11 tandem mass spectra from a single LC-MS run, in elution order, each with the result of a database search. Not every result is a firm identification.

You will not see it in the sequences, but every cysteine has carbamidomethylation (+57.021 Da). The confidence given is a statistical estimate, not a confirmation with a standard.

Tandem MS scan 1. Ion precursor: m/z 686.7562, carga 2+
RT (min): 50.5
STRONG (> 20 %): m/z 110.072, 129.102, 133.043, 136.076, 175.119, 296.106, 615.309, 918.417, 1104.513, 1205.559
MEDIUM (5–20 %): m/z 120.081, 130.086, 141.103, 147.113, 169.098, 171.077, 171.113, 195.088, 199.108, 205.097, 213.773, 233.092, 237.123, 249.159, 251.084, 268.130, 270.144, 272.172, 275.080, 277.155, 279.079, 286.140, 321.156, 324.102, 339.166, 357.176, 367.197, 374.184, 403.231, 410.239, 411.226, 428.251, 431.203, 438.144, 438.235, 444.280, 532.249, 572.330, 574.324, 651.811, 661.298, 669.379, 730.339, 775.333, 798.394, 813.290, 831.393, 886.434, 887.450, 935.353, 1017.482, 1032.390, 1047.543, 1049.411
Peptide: CYNCNETGHFA
Estimated confidence: 99%
Explained peaks: 110.072 -> imm. H, 120.081 -> imm. F, 133.043 -> a1, 136.076 -> imm. Y, 237.123 -> y2, 296.106 -> a2, 324.102 -> b2, 374.184 -> y3, 431.203 -> y4, 438.144 -> b3, 532.249 -> y5, 661.298 -> y6, 775.333 -> y7, 935.353 -> y8, 1032.390 -> y9-NH3, 1049.411 -> y9

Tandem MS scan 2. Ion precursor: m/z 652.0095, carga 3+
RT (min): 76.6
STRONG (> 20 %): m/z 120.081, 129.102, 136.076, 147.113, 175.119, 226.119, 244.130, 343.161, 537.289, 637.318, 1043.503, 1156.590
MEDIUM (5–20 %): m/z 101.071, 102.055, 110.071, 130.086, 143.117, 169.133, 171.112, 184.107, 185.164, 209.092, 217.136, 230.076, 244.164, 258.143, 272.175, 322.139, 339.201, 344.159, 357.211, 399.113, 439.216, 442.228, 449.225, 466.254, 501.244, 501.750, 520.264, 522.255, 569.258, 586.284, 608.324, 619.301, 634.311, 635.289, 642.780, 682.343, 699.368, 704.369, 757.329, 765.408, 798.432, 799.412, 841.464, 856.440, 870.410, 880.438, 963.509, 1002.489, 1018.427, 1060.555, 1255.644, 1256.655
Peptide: DKLN(deam)NLVLYDKPTYEK
Estimated confidence: 55%
Runners-up: DKLNN(deam)LVLYDKPTYEK [45%]
Explained peaks for the leading candidate: 102.055 -> imm. E, 129.102 -> y1-H2O, 130.086 -> y1-NH3, 136.076 -> imm. Y, 147.113 -> y1, 226.119 -> b2-H2O, 244.130 -> b2, 258.143 -> y2-H2O, 339.201 -> b3-H2O, 343.161 -> int LN(deam)N, 357.211 -> b3, 439.216 -> y3, 442.228 -> int N(deam)NLV, 522.255 -> y8²⁺, 569.258 -> b5-NH3, 586.284 -> b5, 619.301 -> y5-H2O, 637.318 -> y5, 682.343 -> b6-NH3, 699.368 -> b6, 765.408 -> y6, 798.432 -> b7, 799.412 -> y13²⁺, 880.438 -> y7, 1043.503 -> y8, 1156.590 -> y9, 1255.644 -> y10, 1256.655 -> y10 isotope

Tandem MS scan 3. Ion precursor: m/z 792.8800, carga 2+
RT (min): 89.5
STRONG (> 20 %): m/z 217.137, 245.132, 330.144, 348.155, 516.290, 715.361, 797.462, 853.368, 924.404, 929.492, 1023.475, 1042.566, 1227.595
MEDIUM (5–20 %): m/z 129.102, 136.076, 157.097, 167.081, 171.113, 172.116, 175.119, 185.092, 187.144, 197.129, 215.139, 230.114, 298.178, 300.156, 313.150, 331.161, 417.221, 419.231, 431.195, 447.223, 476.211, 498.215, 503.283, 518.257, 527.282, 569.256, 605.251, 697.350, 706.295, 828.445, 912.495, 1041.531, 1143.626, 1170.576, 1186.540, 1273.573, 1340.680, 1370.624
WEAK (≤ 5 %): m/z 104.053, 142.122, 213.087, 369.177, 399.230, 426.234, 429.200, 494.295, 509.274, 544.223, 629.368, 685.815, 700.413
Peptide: ITPSYVAFSE(me)DGER
Estimated confidence: 65%
Runners-up: ITPSYVAFSED(me)GER [5%]; another sequence or form [30%]
Explained peaks for the leading candidate: 136.076 -> imm. Y, 175.119 -> y1, 187.144 -> a2, 197.129 -> b2-H2O, 215.139 -> b2, 330.144 -> int PSY-H2O, 348.155 -> int PSY, 447.223 -> int PSYV, 476.211 -> y4, 685.815 -> y12²⁺, 706.295 -> y6, 853.368 -> y7, 924.404 -> y8, 1023.475 -> y9, 1186.540 -> y10, 1273.573 -> y11, 1370.624 -> y12

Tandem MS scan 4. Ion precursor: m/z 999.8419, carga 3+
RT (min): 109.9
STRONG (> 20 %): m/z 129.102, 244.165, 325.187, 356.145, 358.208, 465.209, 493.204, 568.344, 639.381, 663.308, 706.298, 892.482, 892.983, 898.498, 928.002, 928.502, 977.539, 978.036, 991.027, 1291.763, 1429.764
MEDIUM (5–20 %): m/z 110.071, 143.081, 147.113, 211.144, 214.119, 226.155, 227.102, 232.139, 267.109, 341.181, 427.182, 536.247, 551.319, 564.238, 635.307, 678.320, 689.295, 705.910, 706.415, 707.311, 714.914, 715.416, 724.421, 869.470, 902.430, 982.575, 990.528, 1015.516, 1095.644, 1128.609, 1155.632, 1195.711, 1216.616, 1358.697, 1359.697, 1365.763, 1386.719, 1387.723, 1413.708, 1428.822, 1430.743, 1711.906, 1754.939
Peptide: DVQAM(ox)KAVVGEEALTPEDLLYLEFLGK picked at isotope +3
Estimated confidence: 35%
Runners-up: DVQ(deam)AM(ox)KAVVGEEALTPEDLLYLEFLGK picked at isotope +2 [5%]; another sequence or form [60%]
Explained peaks for the leading candidate: 129.102 -> y1-H2O, 147.113 -> y1, 706.415 -> y6, 869.470 -> y7, 982.575 -> y8, 990.528 -> y17²⁺, 991.027 -> y17²⁺ isotope, 1015.516 -> b10, 1095.644 -> y9, 1387.723 -> b25-NH3²⁺

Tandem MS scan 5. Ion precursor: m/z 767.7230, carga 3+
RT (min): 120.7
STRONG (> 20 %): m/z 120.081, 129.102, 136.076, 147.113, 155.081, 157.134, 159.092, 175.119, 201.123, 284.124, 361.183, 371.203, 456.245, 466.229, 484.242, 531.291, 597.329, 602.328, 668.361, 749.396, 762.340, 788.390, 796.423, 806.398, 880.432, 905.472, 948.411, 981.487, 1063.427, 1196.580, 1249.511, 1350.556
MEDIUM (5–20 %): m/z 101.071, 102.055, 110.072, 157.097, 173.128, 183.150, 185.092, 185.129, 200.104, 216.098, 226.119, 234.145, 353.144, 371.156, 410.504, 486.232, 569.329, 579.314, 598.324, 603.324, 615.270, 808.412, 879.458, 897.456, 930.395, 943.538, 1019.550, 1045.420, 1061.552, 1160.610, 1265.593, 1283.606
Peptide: KDLYANTVLSGGTTMFAGIADR
Estimated confidence: 75%
Runners-up: another sequence or form [25%]
Explained peaks: 120.081 -> imm. F, 136.076 -> imm. Y, 175.119 -> y1, 216.098 -> int GGT, 226.119 -> b2-H2O, 361.183 -> y3, 531.291 -> y5, 602.328 -> y6, 749.396 -> y7, 788.390 -> b7-H2O, 806.398 -> b7, 880.432 -> y8, 905.472 -> b8, 981.487 -> y9, 1196.580 -> y12, 1265.593 -> y13-H2O, 1283.606 -> y13

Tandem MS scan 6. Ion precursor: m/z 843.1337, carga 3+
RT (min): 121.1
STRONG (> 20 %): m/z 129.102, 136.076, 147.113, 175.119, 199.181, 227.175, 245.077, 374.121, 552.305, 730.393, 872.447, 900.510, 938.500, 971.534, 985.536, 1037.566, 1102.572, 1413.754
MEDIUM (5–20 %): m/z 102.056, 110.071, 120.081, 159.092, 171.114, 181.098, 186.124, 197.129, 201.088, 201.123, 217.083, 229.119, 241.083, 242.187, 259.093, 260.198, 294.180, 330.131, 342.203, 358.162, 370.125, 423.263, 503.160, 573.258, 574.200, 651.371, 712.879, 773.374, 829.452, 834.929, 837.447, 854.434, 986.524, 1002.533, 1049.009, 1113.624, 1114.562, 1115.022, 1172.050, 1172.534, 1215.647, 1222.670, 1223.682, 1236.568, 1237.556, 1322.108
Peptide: KGSQGDISVLKPTLMAAVPVIMDR picked at isotope +1
Estimated confidence: 99%
Explained peaks: 175.119 -> y1, 186.124 -> b2, 573.258 -> b6, 730.393 -> y6, 773.374 -> b8, 829.452 -> y7, 854.434 -> b9-H2O, 872.447 -> b9, 900.510 -> y8, 971.534 -> y9, 985.536 -> b10, 1102.572 -> y10, 1113.624 -> b11, 1215.647 -> y11, 1413.754 -> y13

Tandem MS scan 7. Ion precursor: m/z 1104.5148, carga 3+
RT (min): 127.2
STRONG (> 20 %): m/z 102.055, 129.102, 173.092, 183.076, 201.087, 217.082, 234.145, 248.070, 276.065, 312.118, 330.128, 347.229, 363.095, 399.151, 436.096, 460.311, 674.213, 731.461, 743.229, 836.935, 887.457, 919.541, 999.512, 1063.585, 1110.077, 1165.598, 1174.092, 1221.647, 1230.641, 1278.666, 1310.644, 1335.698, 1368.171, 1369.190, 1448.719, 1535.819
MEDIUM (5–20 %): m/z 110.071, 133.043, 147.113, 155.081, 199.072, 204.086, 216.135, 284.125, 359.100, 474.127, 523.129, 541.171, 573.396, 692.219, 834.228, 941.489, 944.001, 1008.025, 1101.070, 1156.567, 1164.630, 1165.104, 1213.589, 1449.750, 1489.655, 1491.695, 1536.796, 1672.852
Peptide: no confident match

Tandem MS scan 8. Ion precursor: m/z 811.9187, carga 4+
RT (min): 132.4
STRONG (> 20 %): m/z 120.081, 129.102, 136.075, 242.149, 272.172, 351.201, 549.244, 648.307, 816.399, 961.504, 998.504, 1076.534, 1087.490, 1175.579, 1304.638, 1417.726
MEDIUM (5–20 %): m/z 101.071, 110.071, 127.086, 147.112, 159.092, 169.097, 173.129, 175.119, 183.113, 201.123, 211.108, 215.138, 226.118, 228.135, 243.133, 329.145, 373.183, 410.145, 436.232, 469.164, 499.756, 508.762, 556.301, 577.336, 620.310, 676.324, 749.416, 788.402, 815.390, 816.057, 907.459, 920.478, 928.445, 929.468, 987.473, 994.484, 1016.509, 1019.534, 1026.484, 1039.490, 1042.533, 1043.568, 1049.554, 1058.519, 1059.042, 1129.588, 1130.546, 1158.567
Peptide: RDNYVPAISLLEQNDVIEVDPDTKEMLK
Estimated confidence: 75%
Runners-up: another sequence or form [25%]
Explained peaks: 101.071 -> imm. Q, 129.102 -> y1-H2O, 136.075 -> imm. Y, 147.112 -> y1, 169.097 -> int PA, 173.129 -> int IS-CO, 183.113 -> int IS-H2O, 201.123 -> int IS, 215.138 -> int LE-CO, 243.133 -> int LE, 329.145 -> int NDV, 373.183 -> b6²⁺, 499.756 -> b9-H2O²⁺, 508.762 -> b9²⁺, 549.244 -> b4, 556.301 -> b10-H2O²⁺, 620.310 -> a5, 648.307 -> b5, 749.416 -> y6, 788.402 -> a7, 816.399 -> b7, 928.445 -> y16-H2O²⁺, 929.468 -> b8, 961.504 -> y8, 998.504 -> b9-H2O, 1016.509 -> b9, 1058.519 -> y18²⁺, 1076.534 -> y9, 1129.588 -> b10, 1158.567 -> y20²⁺, 1175.579 -> y10, 1304.638 -> y11, 1417.726 -> y12

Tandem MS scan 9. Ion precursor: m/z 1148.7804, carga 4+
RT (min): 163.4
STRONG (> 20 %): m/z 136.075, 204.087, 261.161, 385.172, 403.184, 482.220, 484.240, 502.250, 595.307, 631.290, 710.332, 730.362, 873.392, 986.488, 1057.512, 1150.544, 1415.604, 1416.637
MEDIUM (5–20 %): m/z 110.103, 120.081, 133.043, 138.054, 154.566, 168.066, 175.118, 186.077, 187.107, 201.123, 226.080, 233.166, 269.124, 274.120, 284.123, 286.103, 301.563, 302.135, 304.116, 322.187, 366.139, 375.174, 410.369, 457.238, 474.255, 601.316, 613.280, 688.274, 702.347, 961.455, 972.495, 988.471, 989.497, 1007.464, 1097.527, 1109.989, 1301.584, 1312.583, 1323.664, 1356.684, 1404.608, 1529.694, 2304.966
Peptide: VSDTVVEPYNATLSIHQLVENTDETFCIDN(deam)EALYDICFR
Estimated confidence: 80%
Runners-up: another sequence or form [20%]
Explained peaks: 120.081 -> imm. F, 133.043 -> imm. C(cam), 136.075 -> imm. Y, 175.118 -> y1, 187.107 -> b2, 201.123 -> int TV, 274.120 -> int CI, 284.123 -> b3-H2O, 286.103 -> int SDT-H2O, 302.135 -> b3, 304.116 -> int SDT, 322.187 -> y2, 385.172 -> b4-H2O, 403.184 -> b4, 474.255 -> a5, 482.220 -> y3, 484.240 -> b5-H2O, 502.250 -> b5, 595.307 -> y4, 601.316 -> b6, 710.332 -> y5, 730.362 -> b7, 873.392 -> y6, 986.488 -> y7, 1057.512 -> y8, 1301.584 -> y10, 1529.694 -> y12

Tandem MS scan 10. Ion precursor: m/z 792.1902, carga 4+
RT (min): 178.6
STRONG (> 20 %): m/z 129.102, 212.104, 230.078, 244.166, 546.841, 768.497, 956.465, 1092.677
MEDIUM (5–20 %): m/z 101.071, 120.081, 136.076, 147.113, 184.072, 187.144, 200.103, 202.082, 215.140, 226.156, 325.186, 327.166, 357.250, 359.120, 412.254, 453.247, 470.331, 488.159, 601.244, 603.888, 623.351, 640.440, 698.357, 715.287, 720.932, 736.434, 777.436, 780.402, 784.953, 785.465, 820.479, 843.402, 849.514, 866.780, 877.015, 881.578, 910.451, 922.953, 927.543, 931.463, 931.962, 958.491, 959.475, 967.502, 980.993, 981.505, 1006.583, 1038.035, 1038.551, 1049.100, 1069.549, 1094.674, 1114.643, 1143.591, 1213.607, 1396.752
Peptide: no reliable match

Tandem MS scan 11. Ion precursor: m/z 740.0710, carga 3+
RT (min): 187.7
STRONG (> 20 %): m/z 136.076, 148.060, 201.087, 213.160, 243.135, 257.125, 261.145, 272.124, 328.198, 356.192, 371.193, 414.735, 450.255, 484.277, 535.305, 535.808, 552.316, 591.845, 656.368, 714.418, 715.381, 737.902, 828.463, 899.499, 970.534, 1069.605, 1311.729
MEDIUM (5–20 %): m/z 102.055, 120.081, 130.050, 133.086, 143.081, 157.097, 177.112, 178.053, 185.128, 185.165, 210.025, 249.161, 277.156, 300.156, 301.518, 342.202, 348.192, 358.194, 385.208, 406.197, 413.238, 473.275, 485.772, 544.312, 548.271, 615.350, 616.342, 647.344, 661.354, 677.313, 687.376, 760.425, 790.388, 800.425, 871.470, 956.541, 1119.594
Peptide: VGAGAPVYLAAVLEYLAAEVLE
Estimated confidence: 99%
Explained peaks: 102.055 -> imm. E, 130.050 -> y1-H2O, 136.076 -> imm. Y, 143.081 -> int AA, 148.060 -> y1, 157.097 -> b2, 185.128 -> int LA, 185.165 -> int VL-CO, 201.087 -> int AE, 213.160 -> int VL, 243.135 -> y2-H2O, 249.161 -> int YL-CO, 257.125 -> int GAGA, 261.145 -> y2, 272.124 -> int AAE, 277.156 -> int YL, 300.156 -> int AEV, 328.198 -> a5, 342.202 -> y3-H2O, 348.192 -> int YLA, 356.192 -> b5, 371.193 -> int AAEV, 385.208 -> int LAAE, 406.197 -> int LEY, 413.238 -> int AVLE, 473.275 -> int PVYL, 544.312 -> int PVYLA, 552.316 -> b7, 615.350 -> int PVYLAA, 715.381 -> b8, 828.463 -> b9, 899.499 -> b10, 970.534 -> b11, 1069.605 -> b12, 1311.729 -> b14

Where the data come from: Organism(s): Dreissena rostriformis bugensis. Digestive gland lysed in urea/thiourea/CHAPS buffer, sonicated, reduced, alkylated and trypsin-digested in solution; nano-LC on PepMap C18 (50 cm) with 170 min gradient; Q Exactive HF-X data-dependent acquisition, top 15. Protein cleavage by trypsin. The mass spectrometer used for acquisition was Q Exactive HF-X.